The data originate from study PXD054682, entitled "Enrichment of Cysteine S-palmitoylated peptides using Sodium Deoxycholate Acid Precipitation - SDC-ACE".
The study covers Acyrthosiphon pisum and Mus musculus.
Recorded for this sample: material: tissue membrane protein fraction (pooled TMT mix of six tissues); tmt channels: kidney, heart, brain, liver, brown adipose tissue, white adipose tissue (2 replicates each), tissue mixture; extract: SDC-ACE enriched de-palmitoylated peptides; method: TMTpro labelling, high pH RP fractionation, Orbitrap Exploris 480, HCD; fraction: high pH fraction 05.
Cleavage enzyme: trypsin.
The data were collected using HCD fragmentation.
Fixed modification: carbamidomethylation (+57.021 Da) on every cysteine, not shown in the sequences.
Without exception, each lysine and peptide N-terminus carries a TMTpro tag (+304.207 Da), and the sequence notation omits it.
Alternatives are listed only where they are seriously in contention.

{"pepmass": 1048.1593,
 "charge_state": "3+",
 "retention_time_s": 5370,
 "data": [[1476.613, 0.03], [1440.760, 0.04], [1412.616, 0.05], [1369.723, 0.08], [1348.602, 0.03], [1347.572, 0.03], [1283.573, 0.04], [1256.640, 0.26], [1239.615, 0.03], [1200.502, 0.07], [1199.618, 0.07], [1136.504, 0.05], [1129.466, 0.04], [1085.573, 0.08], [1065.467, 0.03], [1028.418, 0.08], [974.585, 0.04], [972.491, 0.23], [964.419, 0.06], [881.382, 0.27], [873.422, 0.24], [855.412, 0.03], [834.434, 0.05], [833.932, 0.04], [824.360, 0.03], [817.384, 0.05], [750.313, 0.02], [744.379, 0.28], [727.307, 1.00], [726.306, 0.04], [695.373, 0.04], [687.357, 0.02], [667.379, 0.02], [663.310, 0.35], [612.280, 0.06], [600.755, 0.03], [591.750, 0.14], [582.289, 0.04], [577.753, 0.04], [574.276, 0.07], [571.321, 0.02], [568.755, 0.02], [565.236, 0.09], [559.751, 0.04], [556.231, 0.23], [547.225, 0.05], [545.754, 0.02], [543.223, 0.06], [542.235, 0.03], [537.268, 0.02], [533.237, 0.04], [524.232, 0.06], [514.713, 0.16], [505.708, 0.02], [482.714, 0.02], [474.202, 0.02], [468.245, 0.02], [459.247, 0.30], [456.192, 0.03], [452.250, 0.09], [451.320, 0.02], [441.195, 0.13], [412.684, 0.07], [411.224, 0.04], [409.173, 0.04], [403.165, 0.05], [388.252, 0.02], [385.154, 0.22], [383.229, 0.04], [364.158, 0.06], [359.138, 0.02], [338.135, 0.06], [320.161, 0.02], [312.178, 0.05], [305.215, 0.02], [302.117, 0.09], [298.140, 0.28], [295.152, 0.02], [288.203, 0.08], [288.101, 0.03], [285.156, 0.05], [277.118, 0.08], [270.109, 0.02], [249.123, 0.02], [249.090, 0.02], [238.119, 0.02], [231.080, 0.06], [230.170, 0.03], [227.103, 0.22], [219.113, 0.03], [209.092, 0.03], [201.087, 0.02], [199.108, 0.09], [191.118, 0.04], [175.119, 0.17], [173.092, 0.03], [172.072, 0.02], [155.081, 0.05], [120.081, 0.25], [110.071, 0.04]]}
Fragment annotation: 175.119 (y1) | 312.178 (y2) | 459.247 (y3) | 574.276 (y4) | 687.357 (y5) | 744.379 (y6) | 873.422 (y7) | 972.491 (y8) | 1085.573 (y9) | 1199.618 (y10) | 1256.640 (y11) | 1369.723 (y12) | 1440.760 (y13) | 833.932 (y15²⁺) | 452.250 (b1) | 612.280 (b2) | 727.307 (b3) | 824.360 (b4) | 881.382 (b5) | 1028.418 (b6) | 1129.466 (b7) | 1200.502 (b8) | 1347.572 (b9) | 1476.613 (b10) | 295.152 (y2-NH3) | 855.412 (y7-H2O) | 1239.615 (y11-NH3) | 663.310 (b3-CH4SO) | 817.384 (b5-CH4SO) | 964.419 (b6-CH4SO) | 1065.467 (b7-CH4SO) | 1136.504 (b8-CH4SO) | 1283.573 (b9-CH4SO) | 1412.616 (b10-CH4SO) | 155.081 (internal PG) | 172.072 (internal GN) | 173.092 (internal TA) | 191.118 (internal AF-CO) | 199.108 (internal EP-CO) | 201.087 (internal EA) | 209.092 (internal EP-H2O) | 219.113 (internal AF) | 227.103 (internal EP) | 231.080 (internal M[Oxidation]T-H2O) | 249.090 (internal M[Oxidation]T) | 249.123 (internal FE-CO) | 270.109 (internal DPG) | 277.118 (internal FE) | 285.156 (internal LGN) | 298.140 (internal PEA) | 302.117 (internal PGM[Oxidation]) | 320.161 (internal TAF) | 403.165 (internal PGM[Oxidation]T) | 411.224 (internal PEAL) | 468.245 (internal PEALG) | 474.202 (internal PGM[Oxidation]TA) | 582.289 (internal PEALGN) | 110.071 (H immonium) | 120.081 (F immonium) | 305.215 (cleaved tag) | 834.434 (y15²⁺ M+1)
Proposed peptide: M[Oxidation]CDPGM[Oxidation]TAFEPEALGNLVEGLDFHR
Conf.: 0.99
Modified residues: oxidation on M1 and oxidation on M6; Share of listed intensity explained: 74%; Backbone bonds with an ion: 23 of 24; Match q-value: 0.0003; Protein's organism: Mus musculus; Stretches of unproven order: P11-E12